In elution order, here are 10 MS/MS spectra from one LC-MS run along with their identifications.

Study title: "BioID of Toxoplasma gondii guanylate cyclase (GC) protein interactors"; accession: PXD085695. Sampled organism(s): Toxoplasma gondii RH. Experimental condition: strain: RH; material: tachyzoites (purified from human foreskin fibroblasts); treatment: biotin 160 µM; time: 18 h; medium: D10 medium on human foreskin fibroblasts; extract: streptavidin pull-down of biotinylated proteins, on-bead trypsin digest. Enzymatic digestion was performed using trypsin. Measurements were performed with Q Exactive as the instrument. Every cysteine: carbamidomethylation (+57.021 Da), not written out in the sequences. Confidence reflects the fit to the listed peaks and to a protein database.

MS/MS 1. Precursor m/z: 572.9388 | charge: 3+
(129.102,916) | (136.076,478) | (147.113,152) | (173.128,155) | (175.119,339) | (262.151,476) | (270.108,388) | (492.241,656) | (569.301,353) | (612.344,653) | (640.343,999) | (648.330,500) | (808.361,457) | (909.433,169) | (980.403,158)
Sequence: RPVESAPGDCGVTESR
P(correct): 99%
Bonds covered: 8 of 15
Source protein: Sec7 domain-containing protein (BN1205_069320, V4ZFZ2)
Location: 2935-2950
Ions assigned:
| m/z | ion |
|---|---|
| 175.119 | y1 |
| 262.151 | y2 |
| 270.108 | internal PGD |
| 492.241 | y4 |
| 569.301 | b5 |
| 612.344 | a6 |
| 640.343 | b6 |
| 648.330 | y6 |
| 808.361 | y7 |
| 909.433 | b9 |
| 980.403 | y9 |

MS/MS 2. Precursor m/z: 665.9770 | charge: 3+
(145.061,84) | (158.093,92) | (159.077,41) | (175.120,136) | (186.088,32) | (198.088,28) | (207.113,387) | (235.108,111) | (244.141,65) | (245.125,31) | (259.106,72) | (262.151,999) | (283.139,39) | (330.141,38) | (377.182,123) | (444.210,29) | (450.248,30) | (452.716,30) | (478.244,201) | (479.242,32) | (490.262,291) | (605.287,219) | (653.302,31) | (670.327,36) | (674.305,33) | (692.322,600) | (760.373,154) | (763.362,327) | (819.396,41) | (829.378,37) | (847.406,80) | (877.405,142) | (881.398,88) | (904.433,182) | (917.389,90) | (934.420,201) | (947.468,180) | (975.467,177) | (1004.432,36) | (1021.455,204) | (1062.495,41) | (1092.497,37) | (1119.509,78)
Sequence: AYSRPGQSGASGNASDLDSR
P(correct): 99%
Bonds covered: 15 of 19
Source protein: Rab 5 (BN1205_109320, B9QP57)
Location: 11-30
Ions assigned:
| m/z | ion |
|---|---|
| 145.061 | internal SG |
| 158.093 | y1-NH3 |
| 159.077 | internal AS |
| 175.120 | y1 |
| 186.088 | internal GQ |
| 207.113 | a2 |
| 235.108 | b2 |
| 244.141 | y2-H2O |
| 245.125 | y2-NH3 |
| 259.106 | internal SGN |
| 262.151 | y2 |
| 283.139 | internal PGQ |
| 330.141 | internal GQSG |
| 377.182 | y3 |
| 444.210 | b9-NH3²⁺ |
| 450.248 | a4 |
| 452.716 | b9²⁺ |
| 478.244 | b4 |
| 490.262 | y4 |
| 605.287 | y5 |
| 674.305 | y6-H2O |
| 692.322 | y6 |
| 760.373 | b7 |
| 763.362 | y7 |
| 829.378 | y17-NH3²⁺ |
| 847.406 | b8 |
| 877.405 | y8 |
| 881.398 | y18²⁺ |
| 904.433 | b9 |
| 917.389 | y9-NH3 |
| 934.420 | y9 |
| 947.468 | a10 |
| 975.467 | b10 |
| 1004.432 | y10-NH3 |
| 1021.455 | y10 |
| 1062.495 | b11 |
| 1092.497 | y11 |
| 1119.509 | b12 |

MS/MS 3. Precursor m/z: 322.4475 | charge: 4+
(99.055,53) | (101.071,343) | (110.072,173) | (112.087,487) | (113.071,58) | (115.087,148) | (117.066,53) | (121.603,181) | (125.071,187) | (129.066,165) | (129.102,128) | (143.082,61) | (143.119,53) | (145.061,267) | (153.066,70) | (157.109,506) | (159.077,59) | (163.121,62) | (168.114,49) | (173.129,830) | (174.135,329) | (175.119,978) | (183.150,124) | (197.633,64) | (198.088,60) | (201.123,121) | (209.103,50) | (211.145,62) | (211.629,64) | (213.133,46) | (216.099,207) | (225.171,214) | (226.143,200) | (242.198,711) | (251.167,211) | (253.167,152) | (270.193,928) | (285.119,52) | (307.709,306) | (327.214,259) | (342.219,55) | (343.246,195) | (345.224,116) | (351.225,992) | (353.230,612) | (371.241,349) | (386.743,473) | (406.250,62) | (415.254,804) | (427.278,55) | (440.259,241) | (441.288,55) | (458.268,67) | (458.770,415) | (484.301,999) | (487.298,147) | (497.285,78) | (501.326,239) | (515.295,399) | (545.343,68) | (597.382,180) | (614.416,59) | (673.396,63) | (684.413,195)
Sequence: RLTSGASLGLRR
P(correct): 99%
Bonds covered: 8 of 11
Ions assigned:
| m/z | ion |
|---|---|
| 101.071 | internal GA-CO |
| 112.087 | immonium R-NH3 |
| 117.066 | internal SG-CO |
| 129.066 | internal GA |
| 145.061 | internal SG |
| 157.109 | y1-H2O |
| 159.077 | internal AS |
| 173.129 | internal SL-CO |
| 175.119 | y1 |
| 198.088 | internal SGA-H2O |
| 201.123 | internal SL |
| 216.099 | internal SGA |
| 242.198 | a2 |
| 251.167 | y4²⁺ |
| 253.167 | b2-NH3 |
| 270.193 | b2 |
| 307.709 | y5²⁺ |
| 327.214 | internal GLR |
| 342.219 | y6-H2O²⁺ |
| 343.246 | a3 |
| 351.225 | y6²⁺ |
| 353.230 | b3-H2O |
| 371.241 | b3 |
| 386.743 | y7²⁺ |
| 406.250 | y8-H2O²⁺ |
| 415.254 | y8²⁺ |
| 427.278 | y3-NH3 |
| 440.259 | b4-H2O |
| 458.268 | b4 |
| 458.770 | y9²⁺ |
| 484.301 | y4-NH3 |
| 487.298 | a5 |
| 497.285 | b5-H2O |
| 501.326 | y4 |
| 515.295 | b5 |
| 597.382 | y5-NH3 |
| 614.416 | y5 |
| 684.413 | y6-NH3 |

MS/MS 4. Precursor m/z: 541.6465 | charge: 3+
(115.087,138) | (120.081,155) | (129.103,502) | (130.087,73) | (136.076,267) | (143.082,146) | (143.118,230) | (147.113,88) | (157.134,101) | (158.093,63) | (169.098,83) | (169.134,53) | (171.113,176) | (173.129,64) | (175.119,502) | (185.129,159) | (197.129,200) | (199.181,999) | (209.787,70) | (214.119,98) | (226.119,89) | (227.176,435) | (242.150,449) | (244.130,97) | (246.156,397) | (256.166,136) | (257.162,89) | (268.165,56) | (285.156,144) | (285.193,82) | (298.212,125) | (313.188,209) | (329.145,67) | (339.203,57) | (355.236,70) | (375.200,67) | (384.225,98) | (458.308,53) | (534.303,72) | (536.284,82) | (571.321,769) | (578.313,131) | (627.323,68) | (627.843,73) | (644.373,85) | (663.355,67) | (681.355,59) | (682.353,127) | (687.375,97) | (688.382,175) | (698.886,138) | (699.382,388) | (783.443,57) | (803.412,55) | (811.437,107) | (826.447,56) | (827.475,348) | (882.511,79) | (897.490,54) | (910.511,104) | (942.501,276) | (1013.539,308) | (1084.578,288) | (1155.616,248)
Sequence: ILAAVAAADKQPVEAR
P(correct): 99%
Bonds covered: 13 of 15
Source protein: Selenide, water dikinase (TGRH88_032830, A0A7J6K5X8)
Location: 1106-1121
Ions assigned:
| m/z | ion |
|---|---|
| 115.087 | internal AA-CO |
| 143.082 | internal AA |
| 143.118 | internal AV-CO |
| 157.134 | internal LA-CO |
| 158.093 | y1-NH3 |
| 169.134 | internal PV-CO |
| 171.113 | internal AV |
| 175.119 | y1 |
| 185.129 | internal LA |
| 197.129 | internal PV |
| 199.181 | a2 |
| 214.119 | internal AAA |
| 226.119 | internal QP |
| 227.176 | b2 |
| 242.150 | internal AAV |
| 244.130 | internal DK |
| 246.156 | y2 |
| 256.166 | internal LAA |
| 257.162 | internal KQ |
| 298.212 | b3 |
| 313.188 | internal AAVA |
| 329.145 | internal AAAD |
| 355.236 | internal LAAV |
| 375.200 | y3 |
| 571.321 | y5 |
| 578.313 | y11²⁺ |
| 627.843 | y12²⁺ |
| 682.353 | y6-NH3 |
| 698.886 | y14²⁺ |
| 699.382 | y6 |
| 827.475 | y7 |
| 942.501 | y8 |
| 1013.539 | y9 |
| 1084.578 | y10 |
| 1155.616 | y11 |

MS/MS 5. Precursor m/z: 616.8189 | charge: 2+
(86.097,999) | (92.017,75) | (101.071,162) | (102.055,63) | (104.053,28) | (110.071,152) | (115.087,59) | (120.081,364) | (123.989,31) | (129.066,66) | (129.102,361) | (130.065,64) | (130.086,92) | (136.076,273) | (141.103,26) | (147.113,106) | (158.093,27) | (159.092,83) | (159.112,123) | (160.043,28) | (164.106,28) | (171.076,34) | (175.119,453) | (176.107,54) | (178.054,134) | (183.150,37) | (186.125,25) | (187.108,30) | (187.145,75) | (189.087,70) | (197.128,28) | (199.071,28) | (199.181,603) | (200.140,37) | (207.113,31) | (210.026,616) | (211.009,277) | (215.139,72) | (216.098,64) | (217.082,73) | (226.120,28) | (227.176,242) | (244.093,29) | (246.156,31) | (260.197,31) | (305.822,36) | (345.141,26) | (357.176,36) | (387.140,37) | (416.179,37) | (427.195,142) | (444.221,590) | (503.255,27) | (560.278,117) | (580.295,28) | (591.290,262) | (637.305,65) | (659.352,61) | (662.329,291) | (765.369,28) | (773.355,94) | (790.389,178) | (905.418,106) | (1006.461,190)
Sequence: LLTDQAFPGDR
P(correct): 99%
Bonds covered: 8 of 10
Source protein: DNA helicase (BN1205_103650, B9PP25)
Location: 317-327
Ions assigned:
| m/z | ion |
|---|---|
| 86.097 | immonium L/I |
| 101.071 | immonium Q |
| 120.081 | immonium F |
| 158.093 | y1-NH3 |
| 175.119 | y1 |
| 187.145 | internal LT-CO |
| 189.087 | internal TD-CO |
| 197.128 | internal LT-H2O |
| 199.071 | internal TD-H2O |
| 199.181 | a2 |
| 215.139 | internal LT |
| 216.098 | internal DQ-CO |
| 217.082 | internal TD |
| 227.176 | b2 |
| 244.093 | internal DQ |
| 345.141 | internal TDQ |
| 416.179 | internal TDQA |
| 427.195 | y4-NH3 |
| 444.221 | y4 |
| 560.278 | y10²⁺ |
| 591.290 | y5 |
| 662.329 | y6 |
| 773.355 | y7-NH3 |
| 790.389 | y7 |
| 905.418 | y8 |
| 1006.461 | y9 |

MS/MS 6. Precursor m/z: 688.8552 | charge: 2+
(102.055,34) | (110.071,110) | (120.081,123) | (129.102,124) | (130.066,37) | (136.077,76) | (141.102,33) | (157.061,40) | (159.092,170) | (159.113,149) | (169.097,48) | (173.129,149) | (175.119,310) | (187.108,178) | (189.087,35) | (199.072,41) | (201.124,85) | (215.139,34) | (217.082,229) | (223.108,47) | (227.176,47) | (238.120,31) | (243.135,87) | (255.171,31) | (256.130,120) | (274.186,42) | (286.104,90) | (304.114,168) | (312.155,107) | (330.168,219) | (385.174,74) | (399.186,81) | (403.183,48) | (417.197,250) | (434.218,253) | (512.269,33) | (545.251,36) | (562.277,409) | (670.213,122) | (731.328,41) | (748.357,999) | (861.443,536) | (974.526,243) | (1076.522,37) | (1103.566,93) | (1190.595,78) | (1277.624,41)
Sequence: VSSELLWQCVR
P(correct): 99%
Bonds covered: 10 of 10
Ions assigned:
| m/z | ion |
|---|---|
| 102.055 | immonium E |
| 159.092 | immonium W |
| 159.113 | a2 |
| 169.097 | b2-H2O |
| 175.119 | y1 |
| 187.108 | b2 |
| 189.087 | internal SE-CO |
| 199.072 | internal SE-H2O |
| 215.139 | internal EL-CO |
| 217.082 | internal SE |
| 227.176 | internal LL |
| 243.135 | internal EL |
| 256.130 | b3-H2O |
| 274.186 | y2 |
| 286.104 | internal SSE-H2O |
| 304.114 | internal SSE |
| 312.155 | internal SEL-H2O |
| 330.168 | internal SEL |
| 385.174 | b4-H2O |
| 403.183 | b4 |
| 417.197 | internal SSEL |
| 434.218 | y3 |
| 545.251 | y4-NH3 |
| 562.277 | y4 |
| 731.328 | y5-NH3 |
| 748.357 | y5 |
| 861.443 | y6 |
| 974.526 | y7 |
| 1103.566 | y8 |
| 1190.595 | y9 |
| 1277.624 | y10 |

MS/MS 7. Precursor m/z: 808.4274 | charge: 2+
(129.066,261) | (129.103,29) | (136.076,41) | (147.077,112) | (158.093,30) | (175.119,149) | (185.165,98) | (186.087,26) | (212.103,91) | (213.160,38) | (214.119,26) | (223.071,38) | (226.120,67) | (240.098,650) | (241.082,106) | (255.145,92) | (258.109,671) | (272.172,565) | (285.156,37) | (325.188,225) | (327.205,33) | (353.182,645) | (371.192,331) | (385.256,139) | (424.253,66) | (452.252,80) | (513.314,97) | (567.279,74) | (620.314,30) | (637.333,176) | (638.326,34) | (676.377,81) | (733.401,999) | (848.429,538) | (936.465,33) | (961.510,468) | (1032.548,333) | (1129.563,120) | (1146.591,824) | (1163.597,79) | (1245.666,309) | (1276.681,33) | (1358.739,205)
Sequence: EQLVNALDGYQIPR
P(correct): 99%
Bonds covered: 12 of 13
Source protein: Acetyl-coA carboxylase (BN1205_071180, V4YZX5)
Location: 964-977
Ions assigned:
| m/z | ion |
|---|---|
| 136.076 | immonium Y |
| 158.093 | y1-NH3 |
| 175.119 | y1 |
| 185.165 | internal LV-CO |
| 186.087 | internal NA |
| 213.160 | internal LV |
| 214.119 | internal VN |
| 240.098 | b2-H2O |
| 241.082 | b2-NH3 |
| 255.145 | y2-NH3 |
| 258.109 | b2 |
| 272.172 | y2 |
| 285.156 | internal VNA |
| 327.205 | internal LVN |
| 353.182 | b3-H2O |
| 371.192 | b3 |
| 385.256 | y3 |
| 452.252 | b4-H2O |
| 513.314 | y4 |
| 567.279 | b5-NH3 |
| 637.333 | b6-H2O |
| 676.377 | y5 |
| 733.401 | y6 |
| 848.429 | y7 |
| 961.510 | y8 |
| 1032.548 | y9 |
| 1129.563 | y10-NH3 |
| 1146.591 | y10 |
| 1245.666 | y11 |
| 1358.739 | y12 |

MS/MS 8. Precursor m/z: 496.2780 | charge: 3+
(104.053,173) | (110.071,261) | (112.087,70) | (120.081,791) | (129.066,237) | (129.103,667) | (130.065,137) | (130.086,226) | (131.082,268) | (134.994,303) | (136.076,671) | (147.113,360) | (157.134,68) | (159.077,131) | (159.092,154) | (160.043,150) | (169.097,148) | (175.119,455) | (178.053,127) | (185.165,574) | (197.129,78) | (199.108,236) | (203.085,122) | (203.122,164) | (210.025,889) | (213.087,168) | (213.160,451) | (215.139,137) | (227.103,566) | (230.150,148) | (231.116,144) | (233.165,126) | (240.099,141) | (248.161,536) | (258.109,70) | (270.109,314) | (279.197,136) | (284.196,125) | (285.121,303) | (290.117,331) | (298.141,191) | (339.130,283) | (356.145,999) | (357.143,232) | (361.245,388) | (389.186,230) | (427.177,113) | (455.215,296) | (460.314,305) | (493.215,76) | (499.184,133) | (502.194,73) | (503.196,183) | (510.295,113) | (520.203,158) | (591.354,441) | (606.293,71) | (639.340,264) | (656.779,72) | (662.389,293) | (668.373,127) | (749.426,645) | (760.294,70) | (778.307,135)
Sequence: VLAPEEVSAMVLTK
P(correct): 99%
Bonds covered: 11 of 13
Source protein: Chaperonin protein BiP (BN1205_095730, A0A0F7V8D8)
Location: 148-161
Ions assigned:
| m/z | ion |
|---|---|
| 104.053 | immonium M |
| 129.103 | y1-H2O |
| 130.086 | y1-NH3 |
| 147.113 | y1 |
| 185.165 | a2 |
| 213.160 | b2 |
| 230.150 | y2-H2O |
| 248.161 | y2 |
| 284.196 | b3 |
| 290.117 | internal SAM |
| 298.141 | internal APE |
| 356.145 | internal PEE |
| 361.245 | y3 |
| 389.186 | internal VSAM |
| 455.215 | internal PEEV |
| 460.314 | y4 |
| 510.295 | b5 |
| 591.354 | y5 |
| 639.340 | b6 |
| 662.389 | y6 |
| 749.426 | y7 |

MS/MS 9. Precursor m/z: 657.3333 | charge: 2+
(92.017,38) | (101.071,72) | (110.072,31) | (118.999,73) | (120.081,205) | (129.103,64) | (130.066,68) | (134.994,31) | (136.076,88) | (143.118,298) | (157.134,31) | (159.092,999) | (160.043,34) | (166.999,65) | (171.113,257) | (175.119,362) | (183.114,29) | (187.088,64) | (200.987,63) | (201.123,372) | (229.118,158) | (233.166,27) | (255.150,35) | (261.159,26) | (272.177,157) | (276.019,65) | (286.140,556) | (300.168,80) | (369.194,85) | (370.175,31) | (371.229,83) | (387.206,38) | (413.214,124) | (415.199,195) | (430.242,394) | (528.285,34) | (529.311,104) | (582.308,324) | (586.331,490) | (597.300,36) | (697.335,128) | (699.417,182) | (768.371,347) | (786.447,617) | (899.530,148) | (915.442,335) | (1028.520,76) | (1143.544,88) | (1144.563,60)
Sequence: VADLFADMYLR
P(correct): 99%
Bonds covered: 7 of 10
Source protein: Rhoptry neck protein RON3 (BN1205_064400, V4YW47)
Location: 154-164
Ions assigned:
| m/z | ion |
|---|---|
| 120.081 | immonium F |
| 136.076 | immonium Y |
| 143.118 | a2 |
| 171.113 | b2 |
| 175.119 | y1 |
| 286.140 | b3 |
| 528.285 | b5-H2O |
| 582.308 | y4 |
| 697.335 | y5 |
| 768.371 | y6 |
| 915.442 | y7 |
| 1028.520 | y8 |
| 1143.544 | y9 |

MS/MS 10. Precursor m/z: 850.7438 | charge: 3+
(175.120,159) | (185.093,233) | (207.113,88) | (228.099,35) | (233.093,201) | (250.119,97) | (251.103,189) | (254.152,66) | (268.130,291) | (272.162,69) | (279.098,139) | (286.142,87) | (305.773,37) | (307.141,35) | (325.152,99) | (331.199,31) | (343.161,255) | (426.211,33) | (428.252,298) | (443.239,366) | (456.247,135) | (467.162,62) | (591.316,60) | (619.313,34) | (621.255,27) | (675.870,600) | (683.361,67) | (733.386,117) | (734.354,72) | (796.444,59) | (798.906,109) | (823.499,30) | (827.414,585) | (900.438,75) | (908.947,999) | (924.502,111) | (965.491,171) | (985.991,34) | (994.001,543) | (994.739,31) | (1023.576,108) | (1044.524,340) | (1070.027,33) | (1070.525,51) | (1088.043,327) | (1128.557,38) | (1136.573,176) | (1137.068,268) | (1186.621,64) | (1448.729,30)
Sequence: YDPSTGIYGMDFYVQLTRPGNR
P(correct): 99%
Bonds covered: 12 of 21
Source protein: Ribosomal protein L11, putative (BN1205_093880, B9PJK2)
Location: 117-138
Ions assigned:
| m/z | ion |
|---|---|
| 175.120 | y1 |
| 185.093 | internal PS |
| 251.103 | a2 |
| 254.152 | internal TGI-H2O |
| 268.130 | internal PST-H2O |
| 272.162 | internal TGI |
| 279.098 | b2 |
| 286.142 | internal PST |
| 343.161 | internal PSTG |
| 426.211 | y4-NH3 |
| 443.239 | y4 |
| 456.247 | internal PSTGI |
| 467.162 | internal YGMD |
| 619.313 | internal PSTGIY |
| 621.255 | b6 |
| 675.870 | y11²⁺ |
| 683.361 | y6-NH3 |
| 733.386 | y12²⁺ |
| 796.444 | y7-NH3 |
| 798.906 | y13²⁺ |
| 827.414 | y14²⁺ |
| 900.438 | y15-NH3²⁺ |
| 908.947 | y15²⁺ |
| 924.502 | y8-NH3 |
| 965.491 | y16²⁺ |
| 994.001 | y17²⁺ |
| 1023.576 | y9-NH3 |
| 1044.524 | y18²⁺ |
| 1088.043 | y19²⁺ |
| 1136.573 | y20²⁺ |
| 1137.068 | y20²⁺ iso1 |
| 1448.729 | y12-NH3 |